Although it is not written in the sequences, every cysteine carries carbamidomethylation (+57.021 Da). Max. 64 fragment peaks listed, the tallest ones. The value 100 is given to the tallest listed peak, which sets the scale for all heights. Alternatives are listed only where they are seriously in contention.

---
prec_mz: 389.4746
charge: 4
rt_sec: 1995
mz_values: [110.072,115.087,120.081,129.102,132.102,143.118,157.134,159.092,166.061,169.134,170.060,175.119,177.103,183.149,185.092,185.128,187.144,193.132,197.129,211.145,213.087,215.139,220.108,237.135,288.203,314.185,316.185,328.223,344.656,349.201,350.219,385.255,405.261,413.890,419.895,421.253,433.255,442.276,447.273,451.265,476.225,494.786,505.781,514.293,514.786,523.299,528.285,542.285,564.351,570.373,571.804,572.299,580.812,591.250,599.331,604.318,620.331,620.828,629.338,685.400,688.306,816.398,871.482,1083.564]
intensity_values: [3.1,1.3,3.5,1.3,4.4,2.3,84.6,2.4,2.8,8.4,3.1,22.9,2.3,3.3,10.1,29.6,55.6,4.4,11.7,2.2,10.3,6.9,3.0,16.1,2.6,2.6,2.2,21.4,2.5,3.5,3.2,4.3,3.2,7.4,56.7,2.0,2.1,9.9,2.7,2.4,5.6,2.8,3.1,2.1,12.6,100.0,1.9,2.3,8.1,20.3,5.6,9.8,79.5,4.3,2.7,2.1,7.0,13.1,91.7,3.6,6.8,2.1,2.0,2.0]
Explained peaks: 175.119 is y1+, 288.203 is y2+, 385.255 is y3+, 193.132 is y3++, 442.276 is y4+, 570.373 is y5+, 685.400 is y6+, 421.253 is y7++, 494.786 is y8++, 523.299 is y9++, 349.201 is y9+++, 580.812 is y10++, 629.338 is y11++, 419.895 is y11+++, 185.128 is b2+, 514.293 is y9-H2O++, 514.786 is y9-NH3++, 571.804 is y10-H2O++, 572.299 is y10-NH3++, 620.331 is y11-H2O++, 620.828 is y11-NH3++, 157.134 is a2+, 183.149 is int. LP-CO, 185.092 is int. PD-CO, 211.145 is int. LP, 213.087 is int. PD, 476.225 is int. DGFR, 688.306 is int. PDGFRD, 120.081 is immonium F
Peptide: IALPDGFRDKGPIR
How sure: 0.99
Mods: none
Monoisotopic mass: 1553.8678 Da
Precursor mass error: +1.0 ppm
Explained intensity: 75%
Protein's organism: Caulobacter vibrioides

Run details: Sample source (organism): Caulobacter vibrioides. Conditions of this sample: strain: NA1000 derivative; material: cells; extract: anti-FLAG co-immunoprecipitation after formaldehyde crosslinking. Enzyme used for proteolysis: trypsin. Which instrument and fragmentation? Q Exactive Plus and HCD.